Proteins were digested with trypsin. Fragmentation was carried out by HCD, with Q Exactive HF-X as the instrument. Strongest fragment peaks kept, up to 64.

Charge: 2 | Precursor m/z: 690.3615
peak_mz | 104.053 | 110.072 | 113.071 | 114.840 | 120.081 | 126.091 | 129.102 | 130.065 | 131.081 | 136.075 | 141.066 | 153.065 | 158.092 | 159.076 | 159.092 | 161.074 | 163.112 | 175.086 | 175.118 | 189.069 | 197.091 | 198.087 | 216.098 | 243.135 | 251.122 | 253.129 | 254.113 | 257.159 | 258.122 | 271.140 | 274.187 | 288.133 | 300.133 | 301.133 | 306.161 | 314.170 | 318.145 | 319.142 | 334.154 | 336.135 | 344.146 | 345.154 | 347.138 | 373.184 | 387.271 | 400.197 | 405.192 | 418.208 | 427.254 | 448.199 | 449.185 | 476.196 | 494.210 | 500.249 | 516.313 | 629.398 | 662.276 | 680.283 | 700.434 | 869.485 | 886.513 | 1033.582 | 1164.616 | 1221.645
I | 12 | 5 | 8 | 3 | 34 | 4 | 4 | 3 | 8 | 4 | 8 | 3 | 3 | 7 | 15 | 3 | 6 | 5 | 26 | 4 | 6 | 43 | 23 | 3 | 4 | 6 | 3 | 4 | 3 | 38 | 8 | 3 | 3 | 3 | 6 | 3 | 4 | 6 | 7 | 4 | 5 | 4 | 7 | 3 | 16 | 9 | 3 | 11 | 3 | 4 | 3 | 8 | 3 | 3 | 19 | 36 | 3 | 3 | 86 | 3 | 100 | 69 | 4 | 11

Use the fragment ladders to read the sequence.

For the precursor at m/z 690.3615 in charge state 2+, the neutral mass is 1378.708 Da.

Beginning at water plus a proton (19.018), read the y ions from the C-terminus:
y1 175.118: +156.100 = R
y2 274.187: +99.069 = V
y3 387.271: +113.084 = L/I
y4 516.313: +129.042 = E
y5 629.398: +113.085 = L/I
y6 700.434: +71.036 = A
y7 886.513: +186.079 = W
y8 1033.582: +147.069 = F
y9 1164.616: +131.034 = M
y10 1221.645: +57.029 = G
Last y -> MH+ (whole peptide): 158.07 = a gap that may be A + S, or G + T (this step gives no order)

We read the b series from the N-terminus, starting from a proton (1.007):
b2 159.076: +158.069 = a gap that may be A + S, or G + T (this step gives no order)
b3 216.098: +57.022 = G
b4 347.138: +131.040 = M
b5 494.210: +147.072 = F
b6 680.283: +186.073 = W

Sequence with mass gaps: {158.069}GMFWALELVR. L is written for L/I.

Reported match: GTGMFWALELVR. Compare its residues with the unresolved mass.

- GT: calculated 158.069, observed 158.069
The whole peptide comes to 1378.707 Da, against 1378.708 measured.

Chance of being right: 0.99
Fragment assignments: y(1) +R 175.118 | y(2) +V 274.187 | y(3) +L 387.271 | y(4) +E 516.313 | y(5) +L 629.398 | y(6) +A 700.434 | y(7) +W 886.513 | y(8) +F 1033.582 | y(9) +M 1164.616 | y(10) +G 1221.645 | b(2) +GT 159.076 | b(3) +G 216.098 | b(4) +M 347.138 | b(5) +F 494.210 | b(6) +W 680.283 | y(1)-NH3 158.092 | y(2)-NH3 257.159 | y(7)-NH3 869.485 | b(2)-H2O 141.066 | b(3)-H2O 198.087 | b(5)-H2O 476.196 | b(6)-H2O 662.276 | a(2) 131.081 | a(4) 319.142 | int(GM-CO) 161.074 | int(GM) 189.069 | int(LE) 243.135 | int(WA) 258.122 | int(FW-CO) 306.161 | int(ALE) 314.170 | int(FW) 334.154 | int(GMF) 336.135 | int(FWA) 405.192 | int(ALEL) 427.254 | int(WALE) 500.249 | M immonium 104.053 | F immonium 120.081 | W immonium 159.092